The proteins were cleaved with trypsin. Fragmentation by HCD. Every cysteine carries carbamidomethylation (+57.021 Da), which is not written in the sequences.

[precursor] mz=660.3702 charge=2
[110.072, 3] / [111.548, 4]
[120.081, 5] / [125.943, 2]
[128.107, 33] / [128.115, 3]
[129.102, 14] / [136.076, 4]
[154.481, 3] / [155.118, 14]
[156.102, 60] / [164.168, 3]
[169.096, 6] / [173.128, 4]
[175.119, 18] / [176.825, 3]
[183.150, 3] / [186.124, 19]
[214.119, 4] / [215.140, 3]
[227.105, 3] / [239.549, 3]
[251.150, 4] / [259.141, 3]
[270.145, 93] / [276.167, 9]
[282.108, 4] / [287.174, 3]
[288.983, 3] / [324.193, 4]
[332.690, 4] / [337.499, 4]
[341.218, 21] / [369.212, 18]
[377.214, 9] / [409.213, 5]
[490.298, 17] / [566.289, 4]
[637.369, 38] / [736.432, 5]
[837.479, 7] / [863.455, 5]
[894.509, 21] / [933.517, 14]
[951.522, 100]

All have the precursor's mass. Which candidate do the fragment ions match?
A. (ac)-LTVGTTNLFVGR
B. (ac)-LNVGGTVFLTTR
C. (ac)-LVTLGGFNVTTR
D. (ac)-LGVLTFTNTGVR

The peptide is (ac)-LNVGGTVFLTTR (B). A count of matched b and y ions gives 2 for A, 12 for B, 4 for C and 2 for D.

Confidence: 99%
Marked peaks: imm F 120.081 | a1 128.107 | b1 156.102 | y1 175.119 | internal-NV-CO 186.124 | internal-NV 214.119 | internal-LT 215.140 | y2-NH3 259.141 | b2 270.145 | y2 276.167 | a3 341.218 | b3 369.212 | y3 377.214 | b4-NH3 409.213 | y4 490.298 | b6-H2O 566.289 | y5 637.369 | y6 736.432 | y7 837.479 | y8 894.509 | y9-H2O 933.517 | y9 951.522